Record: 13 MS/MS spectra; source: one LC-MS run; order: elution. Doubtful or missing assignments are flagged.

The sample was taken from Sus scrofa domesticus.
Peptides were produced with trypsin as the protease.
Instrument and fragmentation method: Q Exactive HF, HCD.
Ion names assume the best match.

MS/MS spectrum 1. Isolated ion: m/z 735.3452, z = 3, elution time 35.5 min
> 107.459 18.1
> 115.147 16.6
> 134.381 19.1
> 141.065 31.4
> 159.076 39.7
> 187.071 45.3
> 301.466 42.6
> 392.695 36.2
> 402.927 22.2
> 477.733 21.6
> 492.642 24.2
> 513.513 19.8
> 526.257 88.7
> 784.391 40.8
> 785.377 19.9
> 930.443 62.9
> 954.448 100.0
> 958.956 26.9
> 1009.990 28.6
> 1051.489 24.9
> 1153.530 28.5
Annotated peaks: y(8) (784.391); y(8)^2+ (392.695); y(10) +P[Oxidation]G (954.448); y(10)^2+ (477.733); y(11) +P (1051.489); y(11)^2+ (526.257); y(20)^2+ (930.443); y(21)^2+ +G (958.956); b(2) +GE (187.071); b(13) (1153.530); a(2) (159.076)
Call: GETGPAGRP[Oxidation]GEAGPP[Oxidation]GP[Oxidation]P[Oxidation]GPAGEK, very weak, 15% / GETGPAGRP[Oxidation]GEAGPP[Oxidation]GPP[Oxidation]GP[Oxidation]AGEK, very weak, 15%

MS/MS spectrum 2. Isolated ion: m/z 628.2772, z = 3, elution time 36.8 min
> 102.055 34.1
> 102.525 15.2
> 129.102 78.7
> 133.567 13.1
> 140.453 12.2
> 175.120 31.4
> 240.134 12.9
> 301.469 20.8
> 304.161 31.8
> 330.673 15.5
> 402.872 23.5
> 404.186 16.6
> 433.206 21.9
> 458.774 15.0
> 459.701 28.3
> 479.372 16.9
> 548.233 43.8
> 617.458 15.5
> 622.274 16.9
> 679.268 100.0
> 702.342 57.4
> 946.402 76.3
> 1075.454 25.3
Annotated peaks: y(1) +R (175.120); y(2) +E (304.161); y(3) +E (433.206); y(4) +D (548.233); y(5) +M (679.268); y(6)^2+ +K (404.186); b(6) (702.342); b(8) +ED (946.402); b(9) +E (1075.454); y(7)-18^2+ (459.701); prec-17^3+ (622.274); imm E (102.055)
Call: RLETSDEDEKMDEER with an M+1 precursor, very strong, 99%

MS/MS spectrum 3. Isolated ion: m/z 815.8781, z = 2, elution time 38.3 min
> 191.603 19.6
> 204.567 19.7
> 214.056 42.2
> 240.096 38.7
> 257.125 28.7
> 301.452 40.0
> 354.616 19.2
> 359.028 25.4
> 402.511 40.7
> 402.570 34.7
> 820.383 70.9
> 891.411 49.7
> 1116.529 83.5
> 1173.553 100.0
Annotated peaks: y(8) (820.383); y(9) +A (891.411); y(11) +PQ (1116.529); y(12) +G (1173.553); int(QQ) (257.125)
Call: AEQQGPQASAEEAGTR with an M+1 precursor, strong, 90%

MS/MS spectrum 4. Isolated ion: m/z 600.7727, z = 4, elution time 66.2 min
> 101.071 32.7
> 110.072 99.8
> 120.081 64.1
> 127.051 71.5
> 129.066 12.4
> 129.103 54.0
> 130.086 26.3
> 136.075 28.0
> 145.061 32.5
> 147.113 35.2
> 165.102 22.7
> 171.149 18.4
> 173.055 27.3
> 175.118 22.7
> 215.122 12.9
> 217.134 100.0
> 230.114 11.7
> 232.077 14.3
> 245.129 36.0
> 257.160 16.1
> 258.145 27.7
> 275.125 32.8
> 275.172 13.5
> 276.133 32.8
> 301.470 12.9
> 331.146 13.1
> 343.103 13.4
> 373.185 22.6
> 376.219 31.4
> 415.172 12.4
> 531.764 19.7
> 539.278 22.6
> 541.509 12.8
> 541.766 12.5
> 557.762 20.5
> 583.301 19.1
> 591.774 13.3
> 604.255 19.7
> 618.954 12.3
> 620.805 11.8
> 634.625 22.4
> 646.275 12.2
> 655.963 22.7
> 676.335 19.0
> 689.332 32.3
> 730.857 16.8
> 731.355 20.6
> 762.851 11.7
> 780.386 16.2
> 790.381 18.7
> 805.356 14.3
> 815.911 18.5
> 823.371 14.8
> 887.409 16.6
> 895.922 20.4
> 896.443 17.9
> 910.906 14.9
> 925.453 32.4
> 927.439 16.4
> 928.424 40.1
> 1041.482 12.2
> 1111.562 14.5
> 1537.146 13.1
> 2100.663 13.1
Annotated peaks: y(1) +K (147.113); y(2) +Q (275.172); y(3) +T (376.219); y(4) +Y (539.278); y(5) +H (676.335); y(6) +N (790.381); y(7) +H (927.439); y(9) +AL (1111.562); y(10)^2+ +E (620.805); y(11)^2+ +H (689.332); y(12)^2+ +M[Oxidation] (762.851); y(15)^3+ +C[Carbamidomethyl]AV (618.954); b(2) +GD (173.055); b(14)^2+ (805.356); y(1)-18 (129.103); y(1)-17 (130.086); y(2)-18 (257.160); y(2)-17 (258.145); y(12)-64^2+ (730.857); a(2) (145.061); int(PFQ) (373.185); int(NHY) (415.172); int(PFQC[Carbamidomethyl]A) (604.255); imm Q (101.071); imm H (110.072); imm F (120.081); imm Y (136.075); y(12)-64^2+ isotope (731.355)
Call: GDPFQC[Carbamidomethyl]AVM[Oxidation]HEALHNHYTQK with an M+1 precursor, strong, 95%

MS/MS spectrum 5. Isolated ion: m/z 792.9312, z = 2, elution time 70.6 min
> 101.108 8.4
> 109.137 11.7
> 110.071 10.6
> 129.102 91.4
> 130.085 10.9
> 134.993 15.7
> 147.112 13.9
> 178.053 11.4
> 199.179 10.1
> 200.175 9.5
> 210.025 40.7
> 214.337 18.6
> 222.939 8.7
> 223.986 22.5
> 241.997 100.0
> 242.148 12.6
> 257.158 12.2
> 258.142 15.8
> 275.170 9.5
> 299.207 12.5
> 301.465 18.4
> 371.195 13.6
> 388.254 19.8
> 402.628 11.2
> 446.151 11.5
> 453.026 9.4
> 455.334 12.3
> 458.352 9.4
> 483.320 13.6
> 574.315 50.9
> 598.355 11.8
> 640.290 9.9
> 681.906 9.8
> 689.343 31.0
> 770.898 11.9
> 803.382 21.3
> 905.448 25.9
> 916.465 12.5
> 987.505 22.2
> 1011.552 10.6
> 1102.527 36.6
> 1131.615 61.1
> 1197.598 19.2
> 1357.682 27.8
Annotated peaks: y(1) +K (147.112); y(2) +Q (275.170); y(3) +L (388.254); y(5) +GE (574.315); y(6) +N[Deamidated] (689.343); y(7) +N (803.382); y(8) +L (916.465); y(9) +A (987.505); y(10) +D (1102.527); y(13) +AAI (1357.682); b(3) +KVA (299.207); b(5) +AI (483.320); b(6) +D (598.355); b(10) (1011.552); b(12) +GE (1197.598); y(1)-18 (129.102); y(1)-17 (130.085); y(2)-18 (257.158); y(2)-17 (258.142); a(1) (101.108); a(2) (200.175); a(5) (455.334); int(VAA) (242.148)
Call: KVAAIDALNN[Deamidated]GELQK, very strong, 99%

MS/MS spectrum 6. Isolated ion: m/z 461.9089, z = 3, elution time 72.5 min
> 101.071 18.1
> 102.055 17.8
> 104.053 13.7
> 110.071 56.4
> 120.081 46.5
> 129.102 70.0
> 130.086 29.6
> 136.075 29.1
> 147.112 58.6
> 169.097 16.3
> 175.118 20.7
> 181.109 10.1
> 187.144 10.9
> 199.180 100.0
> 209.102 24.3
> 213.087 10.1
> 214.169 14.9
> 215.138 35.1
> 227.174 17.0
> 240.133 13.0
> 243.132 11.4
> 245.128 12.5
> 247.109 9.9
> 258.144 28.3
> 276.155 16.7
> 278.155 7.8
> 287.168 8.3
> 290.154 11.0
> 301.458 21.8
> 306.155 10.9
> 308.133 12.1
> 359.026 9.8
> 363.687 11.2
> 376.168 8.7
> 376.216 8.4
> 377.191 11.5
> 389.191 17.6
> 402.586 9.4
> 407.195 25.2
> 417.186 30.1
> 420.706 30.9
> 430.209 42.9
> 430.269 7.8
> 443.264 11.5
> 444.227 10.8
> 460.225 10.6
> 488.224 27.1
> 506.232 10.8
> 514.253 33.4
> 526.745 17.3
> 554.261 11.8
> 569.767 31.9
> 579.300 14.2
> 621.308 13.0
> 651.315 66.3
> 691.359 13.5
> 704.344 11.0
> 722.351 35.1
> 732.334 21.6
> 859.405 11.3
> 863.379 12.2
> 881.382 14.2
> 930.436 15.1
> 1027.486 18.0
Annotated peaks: y(1) +K (147.112); y(2) +E (276.155); y(3) +M (407.195); y(4) +F (554.261); y(5) +P (651.315); y(6) +A (722.351); y(7) +H (859.405); y(7)^2+ (430.209); y(9)^2+ +PA (514.253); b(2) +II (227.174); y(1)-18 (129.102); y(1)-17 (130.086); y(2)-18 (258.144); y(6)-18 (704.344); y(10)-18^2+ (569.767); a(2) (199.180); int(PA) (169.097); int(AH-28) (181.109); int(AH) (209.102); int(IE-28) (215.138); int(IE) (243.132); int(PF) (245.128); int(PAH) (306.155); int(PFM) (376.168); int(PAHA) (377.191); int(PAHAPF) (621.308); imm E (102.055); imm M (104.053); imm H (110.071); imm F (120.081)
Call: IIEPAHAPFMEK with an M+1 precursor, very strong, 99%

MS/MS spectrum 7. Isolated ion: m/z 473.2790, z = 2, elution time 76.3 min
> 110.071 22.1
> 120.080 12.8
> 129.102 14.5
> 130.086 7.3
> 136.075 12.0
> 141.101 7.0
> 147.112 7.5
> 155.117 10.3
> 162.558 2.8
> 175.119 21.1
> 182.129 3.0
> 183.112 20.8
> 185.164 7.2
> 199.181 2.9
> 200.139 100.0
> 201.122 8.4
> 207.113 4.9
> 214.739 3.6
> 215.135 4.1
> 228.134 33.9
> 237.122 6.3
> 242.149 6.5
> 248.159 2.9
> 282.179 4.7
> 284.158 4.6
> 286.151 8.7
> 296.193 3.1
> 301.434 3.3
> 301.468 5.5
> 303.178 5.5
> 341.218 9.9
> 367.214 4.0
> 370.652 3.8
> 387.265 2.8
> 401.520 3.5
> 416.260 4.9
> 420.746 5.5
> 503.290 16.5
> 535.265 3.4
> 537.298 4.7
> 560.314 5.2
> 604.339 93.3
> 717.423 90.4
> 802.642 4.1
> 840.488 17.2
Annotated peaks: y(1) +R (175.119); y(2) +Q (303.178); y(3) +L (416.260); y(4) +S (503.290); y(5) +T (604.339); y(6) +I (717.423); b(2) +NL (228.134); b(3) +I (341.218); y(2)-17 (286.151); a(2) (200.139); int(SL-18) (183.112); int(SL) (201.122); int(LQ) (242.149)
Call: NLITSLQR with an M+1 precursor, very strong, 99%

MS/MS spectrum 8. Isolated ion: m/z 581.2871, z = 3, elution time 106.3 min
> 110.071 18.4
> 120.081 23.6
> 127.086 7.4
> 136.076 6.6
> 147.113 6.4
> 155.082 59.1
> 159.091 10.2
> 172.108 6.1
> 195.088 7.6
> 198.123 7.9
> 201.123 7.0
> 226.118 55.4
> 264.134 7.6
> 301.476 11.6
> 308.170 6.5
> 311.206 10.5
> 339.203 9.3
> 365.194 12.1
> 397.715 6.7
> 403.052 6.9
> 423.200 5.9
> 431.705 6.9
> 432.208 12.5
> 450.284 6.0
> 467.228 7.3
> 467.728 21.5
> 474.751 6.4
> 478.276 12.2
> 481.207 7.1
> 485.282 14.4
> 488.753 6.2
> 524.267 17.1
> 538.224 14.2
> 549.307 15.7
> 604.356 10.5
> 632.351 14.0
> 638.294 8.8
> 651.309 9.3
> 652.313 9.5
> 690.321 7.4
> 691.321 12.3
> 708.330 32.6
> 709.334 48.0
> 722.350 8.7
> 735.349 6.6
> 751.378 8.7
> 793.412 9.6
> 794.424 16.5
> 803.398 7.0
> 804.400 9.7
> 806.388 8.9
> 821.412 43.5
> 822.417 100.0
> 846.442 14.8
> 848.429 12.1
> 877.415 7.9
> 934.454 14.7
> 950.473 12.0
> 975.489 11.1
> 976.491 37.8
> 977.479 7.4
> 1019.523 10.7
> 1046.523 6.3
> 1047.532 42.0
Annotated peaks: y(1) +K (147.113); y(5) (549.307); y(6) +C[Carbamidomethyl] (709.334); b(4) (485.282); b(5) +F (632.351); b(7) +VD (846.442); y(6)-18 (691.321); a(5) (604.356); imm F (120.081); imm W (159.091)
Call: RSIQFVDWC[Carbamidomethyl]PTGFK with an M+1 precursor, weak, 40% / FERNFIAQGPYENR with an M+1 precursor, very weak, 20%

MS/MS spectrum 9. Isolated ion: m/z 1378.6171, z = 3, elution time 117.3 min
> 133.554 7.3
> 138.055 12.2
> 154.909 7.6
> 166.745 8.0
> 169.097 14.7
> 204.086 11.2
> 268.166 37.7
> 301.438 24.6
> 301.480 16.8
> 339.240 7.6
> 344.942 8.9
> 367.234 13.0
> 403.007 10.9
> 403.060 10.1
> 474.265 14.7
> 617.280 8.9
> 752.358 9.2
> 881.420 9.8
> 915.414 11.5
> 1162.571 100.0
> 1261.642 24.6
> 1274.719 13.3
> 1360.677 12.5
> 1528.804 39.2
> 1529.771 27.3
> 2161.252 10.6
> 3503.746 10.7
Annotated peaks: y(4) (474.265); y(6) +YD (752.358); y(10) (1162.571); y(11) +V (1261.642); y(14) +PAV (1528.804); b(9) (915.414); int(PA) (169.097); int(VPA) (268.166); int(VPAV) (367.234)
Call: SDGKQEQAATEDTGPSEVN[Deamidated]EDDSDVPAVVPLAEYDAVER, weak, 40% / SDGKQEQAATEDTGPSEVNEDDSDVPAVVPLAEYDAVER with an M+1 precursor, very weak, 15%

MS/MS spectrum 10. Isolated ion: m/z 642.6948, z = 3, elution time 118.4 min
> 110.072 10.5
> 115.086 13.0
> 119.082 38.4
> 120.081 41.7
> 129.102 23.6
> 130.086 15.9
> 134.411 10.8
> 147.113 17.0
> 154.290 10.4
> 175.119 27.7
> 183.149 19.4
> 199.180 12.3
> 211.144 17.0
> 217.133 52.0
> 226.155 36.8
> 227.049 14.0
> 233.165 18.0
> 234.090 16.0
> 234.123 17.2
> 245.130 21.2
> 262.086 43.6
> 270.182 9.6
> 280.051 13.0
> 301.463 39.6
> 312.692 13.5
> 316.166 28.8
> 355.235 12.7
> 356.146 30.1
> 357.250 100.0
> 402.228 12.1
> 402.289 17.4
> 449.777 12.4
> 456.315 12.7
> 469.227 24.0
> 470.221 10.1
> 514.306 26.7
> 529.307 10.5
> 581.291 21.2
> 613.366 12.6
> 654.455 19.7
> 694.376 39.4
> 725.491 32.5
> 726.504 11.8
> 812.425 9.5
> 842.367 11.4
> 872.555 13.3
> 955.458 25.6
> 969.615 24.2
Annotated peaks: y(1) +K (147.113); y(3) +PL (357.250); y(4) +V (456.315); y(6) +VV (654.455); y(7) +A (725.491); y(8) +F (872.555); y(9) +P (969.615); b(2) +TC[Carbamidomethyl] (262.086); b(7) (842.367); b(8) +L (955.458); y(1)-18 (129.102); y(1)-17 (130.086); b(4)-18 (469.227); a(2) (234.090); int(AVV) (270.182); int(PFA) (316.166); int(PEE) (356.146); int(PFAVV) (514.306); int(PKPEE) (581.291); int(PFAVVV) (613.366); int(PKPEEL) (694.376); imm F (120.081)
Call: TC[Carbamidomethyl]PKPEELPFAVVVPLK with an M+2 precursor, very strong, 99%

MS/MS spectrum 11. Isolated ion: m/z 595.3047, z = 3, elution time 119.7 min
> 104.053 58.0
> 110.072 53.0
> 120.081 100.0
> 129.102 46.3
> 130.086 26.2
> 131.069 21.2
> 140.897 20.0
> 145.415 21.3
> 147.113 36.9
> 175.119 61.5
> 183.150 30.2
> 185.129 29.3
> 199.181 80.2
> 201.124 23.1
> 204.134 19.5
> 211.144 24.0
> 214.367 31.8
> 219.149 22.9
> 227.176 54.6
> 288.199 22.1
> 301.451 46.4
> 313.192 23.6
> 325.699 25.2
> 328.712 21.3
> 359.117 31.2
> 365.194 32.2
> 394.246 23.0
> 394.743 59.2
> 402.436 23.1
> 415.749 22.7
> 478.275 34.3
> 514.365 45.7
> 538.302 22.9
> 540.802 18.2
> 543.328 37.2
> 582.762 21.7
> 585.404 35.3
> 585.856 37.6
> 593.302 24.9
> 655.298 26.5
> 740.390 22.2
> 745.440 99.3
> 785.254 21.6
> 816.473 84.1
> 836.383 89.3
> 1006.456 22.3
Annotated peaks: y(1) +R (175.119); y(2) +I (288.199); y(4) +LL (514.365); y(5) +A (585.404); y(6) +C[Carbamidomethyl] (745.440); y(7) +A (816.473); b(3) +HNL (365.194); b(4) +I (478.275); b(5) +D (593.302); b(7) +QD (836.383); int(DQD) (359.117); imm M (104.053); imm H (110.072)
Call: HNLIDQDMAC[Carbamidomethyl]ALLIR with an M+1 precursor, very strong, 99%

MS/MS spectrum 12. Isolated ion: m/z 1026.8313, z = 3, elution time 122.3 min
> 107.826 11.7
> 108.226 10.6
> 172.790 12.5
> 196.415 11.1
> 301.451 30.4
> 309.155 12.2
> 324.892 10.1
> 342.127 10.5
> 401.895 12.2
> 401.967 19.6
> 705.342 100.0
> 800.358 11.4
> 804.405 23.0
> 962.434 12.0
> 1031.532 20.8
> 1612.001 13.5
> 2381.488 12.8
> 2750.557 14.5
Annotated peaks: y(7) (705.342); y(8) +V (804.405); y(10) +VQ (1031.532); b(7) (800.358); int(PPN) (309.155)
Call: VSWENPSPEEPPNPESVGLVQVPGSETSK with an M+2 precursor, weak, 60%

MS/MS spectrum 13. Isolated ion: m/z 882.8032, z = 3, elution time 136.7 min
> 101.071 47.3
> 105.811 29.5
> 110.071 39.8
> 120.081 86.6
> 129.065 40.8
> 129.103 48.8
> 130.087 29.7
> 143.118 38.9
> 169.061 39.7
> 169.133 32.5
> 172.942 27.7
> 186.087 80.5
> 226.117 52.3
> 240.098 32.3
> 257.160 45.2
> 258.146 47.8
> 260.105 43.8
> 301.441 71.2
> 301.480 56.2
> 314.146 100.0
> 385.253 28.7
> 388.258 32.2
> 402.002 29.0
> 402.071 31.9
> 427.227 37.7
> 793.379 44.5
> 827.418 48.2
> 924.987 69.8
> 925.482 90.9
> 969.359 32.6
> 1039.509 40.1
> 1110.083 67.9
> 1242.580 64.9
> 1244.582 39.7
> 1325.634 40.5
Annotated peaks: y(3) +LQK (388.258); y(15)^2+ (924.987); b(2) +GQ (186.087); b(3) +Q (314.146); b(4) +I (427.227); y(1)-18 (129.103); y(1)-17 (130.087); y(2)-18 (257.160); y(2)-17 (258.146); b(2)-17 (169.061); imm Q (101.071); imm F (120.081); y(15)^2+ isotope (925.482)
Call: GQQILQQPVPERLEFVC[Carbamidomethyl]SFLQK with an M+2 precursor, weak, 50%